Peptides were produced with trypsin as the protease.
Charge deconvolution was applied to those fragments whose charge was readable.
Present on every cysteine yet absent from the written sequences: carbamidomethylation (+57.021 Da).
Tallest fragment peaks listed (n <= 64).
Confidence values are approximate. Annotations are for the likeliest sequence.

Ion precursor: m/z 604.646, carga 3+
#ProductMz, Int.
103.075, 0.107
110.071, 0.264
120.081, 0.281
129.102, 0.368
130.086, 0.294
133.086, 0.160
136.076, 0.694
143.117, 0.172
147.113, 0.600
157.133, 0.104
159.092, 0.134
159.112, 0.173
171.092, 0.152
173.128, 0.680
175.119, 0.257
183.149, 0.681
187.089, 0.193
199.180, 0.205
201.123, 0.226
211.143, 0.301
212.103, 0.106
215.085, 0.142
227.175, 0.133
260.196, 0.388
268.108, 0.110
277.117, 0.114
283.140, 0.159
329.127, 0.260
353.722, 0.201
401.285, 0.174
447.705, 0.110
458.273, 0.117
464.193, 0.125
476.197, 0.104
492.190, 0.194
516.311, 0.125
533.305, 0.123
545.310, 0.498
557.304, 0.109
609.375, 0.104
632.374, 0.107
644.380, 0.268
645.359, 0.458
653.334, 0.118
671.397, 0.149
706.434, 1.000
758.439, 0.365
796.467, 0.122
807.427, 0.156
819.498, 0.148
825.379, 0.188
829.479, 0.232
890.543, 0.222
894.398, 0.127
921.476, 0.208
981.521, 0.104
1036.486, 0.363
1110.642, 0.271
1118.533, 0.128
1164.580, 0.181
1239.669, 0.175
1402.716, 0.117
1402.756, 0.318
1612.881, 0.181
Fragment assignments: y5 at 645.359 | y6 at 758.439 | b12-H2O at 1036.486 | y1 at 175.119 | y7 at 829.479 | b9 at 825.379 | y3 at 401.285 | b10-H2O at 894.398 | y4 at 516.311 | b7 at 653.334 | b10-H2O^2+ at 447.705
Call: RPGDGGLGDSAALEDLLR
Posterior probability: 90%
Modified residues: none
Formula: C75H126N24O28
Calculated monoisotopic mass: 1810.9173 Da
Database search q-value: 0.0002
Precursor neutral mass: 1810.916 Da